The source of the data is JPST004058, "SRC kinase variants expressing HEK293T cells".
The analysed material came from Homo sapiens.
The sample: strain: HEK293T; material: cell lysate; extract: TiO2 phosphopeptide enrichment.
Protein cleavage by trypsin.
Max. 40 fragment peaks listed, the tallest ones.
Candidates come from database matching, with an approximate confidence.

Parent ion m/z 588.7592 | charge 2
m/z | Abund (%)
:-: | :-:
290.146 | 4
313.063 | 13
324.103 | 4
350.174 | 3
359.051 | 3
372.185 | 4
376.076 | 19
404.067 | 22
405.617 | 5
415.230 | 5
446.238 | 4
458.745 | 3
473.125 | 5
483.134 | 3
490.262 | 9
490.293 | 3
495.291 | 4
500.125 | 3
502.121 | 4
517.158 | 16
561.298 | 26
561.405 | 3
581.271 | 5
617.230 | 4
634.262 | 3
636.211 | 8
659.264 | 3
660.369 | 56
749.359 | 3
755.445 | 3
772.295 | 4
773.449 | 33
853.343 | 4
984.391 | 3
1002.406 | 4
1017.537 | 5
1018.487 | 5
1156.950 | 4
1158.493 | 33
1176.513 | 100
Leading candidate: C[+57.0215]Y[+79.9663]IVATVDR
Confidence in the match: firm, 99%
PTMs: carbamidomethylation on C1 and phosphorylation on Y2
Mass error: -0.6 ppm
Matched intensity: 67%
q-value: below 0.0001
Protein match: rRNA-processing protein FCF1 homolog (FCF1, Q9Y324)
Location: 154-162
Organism: Homo sapiens
Order not shown by the fragments: C1-Y2, T6-V7
Peaks accounted for: 290.146 y2 | 372.185 y3-NH3 | 376.076 a2 | 404.067 b2 | 490.262 y4 | 517.158 b3 | 561.298 y5 | 660.369 y6 | 755.445 y7-H2O | 773.449 y7 | 984.391 b8-H2O | 1002.406 b8 | 1176.513 prec